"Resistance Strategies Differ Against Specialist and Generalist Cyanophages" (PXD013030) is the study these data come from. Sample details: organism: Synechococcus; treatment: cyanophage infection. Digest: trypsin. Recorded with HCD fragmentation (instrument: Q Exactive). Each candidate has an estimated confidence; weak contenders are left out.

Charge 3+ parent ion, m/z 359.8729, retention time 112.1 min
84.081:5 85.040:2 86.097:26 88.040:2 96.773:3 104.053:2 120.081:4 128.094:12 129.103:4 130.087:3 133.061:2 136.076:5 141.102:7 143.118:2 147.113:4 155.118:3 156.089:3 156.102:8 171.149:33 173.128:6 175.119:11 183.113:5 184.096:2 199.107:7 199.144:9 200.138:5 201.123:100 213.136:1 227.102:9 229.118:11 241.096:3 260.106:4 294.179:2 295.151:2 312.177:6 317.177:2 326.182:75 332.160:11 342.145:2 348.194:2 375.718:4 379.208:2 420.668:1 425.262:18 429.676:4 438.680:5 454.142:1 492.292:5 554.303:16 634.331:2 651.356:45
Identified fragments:
86.097: immonium L/I
88.040: a1
171.149: internal VV-28
175.119: y1
199.107: internal PE-28
199.144: internal VV
201.123: a2
213.136: y3^2
227.102: internal PE
229.118: b2
295.151: y2-17
312.177: y2
317.177: y5-18^2
326.182: y5^2
375.718: y6^2
425.262: y3
554.303: y4
634.331: y5-17
651.356: y5
Match: DIVVPEIHR (confidence 99%)
Modifications: none
Elemental formula: C48H80N14O14
Calculated monoisotopic mass: 1076.5978 Da
Error: -0.9 ppm
Explained intensity: 74%
Bonds covered: 7 of 8
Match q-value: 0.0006
Order taken from the database: D1-I2